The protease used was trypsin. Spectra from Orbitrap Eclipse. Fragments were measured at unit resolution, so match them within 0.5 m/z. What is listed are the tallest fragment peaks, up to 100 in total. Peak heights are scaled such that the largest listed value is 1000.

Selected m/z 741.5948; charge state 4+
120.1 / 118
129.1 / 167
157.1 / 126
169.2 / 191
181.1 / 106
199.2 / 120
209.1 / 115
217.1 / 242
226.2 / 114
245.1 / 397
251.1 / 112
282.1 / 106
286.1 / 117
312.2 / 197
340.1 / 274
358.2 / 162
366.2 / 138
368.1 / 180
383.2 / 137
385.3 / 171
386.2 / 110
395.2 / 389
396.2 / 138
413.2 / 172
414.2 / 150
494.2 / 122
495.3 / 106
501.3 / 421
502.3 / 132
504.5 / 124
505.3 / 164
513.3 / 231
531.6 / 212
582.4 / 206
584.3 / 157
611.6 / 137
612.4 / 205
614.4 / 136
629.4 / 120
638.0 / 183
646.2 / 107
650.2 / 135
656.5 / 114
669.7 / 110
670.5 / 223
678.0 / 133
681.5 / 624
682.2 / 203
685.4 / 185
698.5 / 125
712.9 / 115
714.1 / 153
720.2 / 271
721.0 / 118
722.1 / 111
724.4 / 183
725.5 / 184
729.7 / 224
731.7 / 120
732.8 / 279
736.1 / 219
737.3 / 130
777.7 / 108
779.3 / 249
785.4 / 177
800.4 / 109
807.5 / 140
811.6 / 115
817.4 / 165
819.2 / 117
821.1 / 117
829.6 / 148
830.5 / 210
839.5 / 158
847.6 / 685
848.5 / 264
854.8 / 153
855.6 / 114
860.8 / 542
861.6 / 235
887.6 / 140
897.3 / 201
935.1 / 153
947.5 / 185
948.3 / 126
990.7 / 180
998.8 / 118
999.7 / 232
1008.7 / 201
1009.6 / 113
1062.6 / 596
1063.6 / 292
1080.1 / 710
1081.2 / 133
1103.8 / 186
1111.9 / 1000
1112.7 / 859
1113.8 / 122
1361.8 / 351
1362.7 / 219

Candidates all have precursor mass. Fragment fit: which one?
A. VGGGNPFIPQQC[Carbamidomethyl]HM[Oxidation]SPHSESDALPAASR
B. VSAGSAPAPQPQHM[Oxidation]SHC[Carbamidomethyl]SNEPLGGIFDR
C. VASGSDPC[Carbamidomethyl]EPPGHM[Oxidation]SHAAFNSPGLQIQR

A, namely VGGGNPFIPQQC[Carbamidomethyl]HM[Oxidation]SPHSESDALPAASR. The number of matched b and y ions is 23 for A, 9 for B and 10 for C.

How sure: confident, 99%
Explained peaks: 501.3 = y5, 614.4 = y6, 685.4 = y7, 800.4 = y8, 887.6 = y9, 712.9 = y14²⁺, 935.1 = y17²⁺, 1111.9 = y20²⁺, 860.8 = y23³⁺, 157.1 = b2, 385.3 = b5, 629.4 = b7, 839.5 = b9, 245.1 = y2-NH3, 368.1 = b5-NH3, 724.4 = b8-H2O, 129.1 = a2, 120.1 = F immonium, 502.3 = y5 13C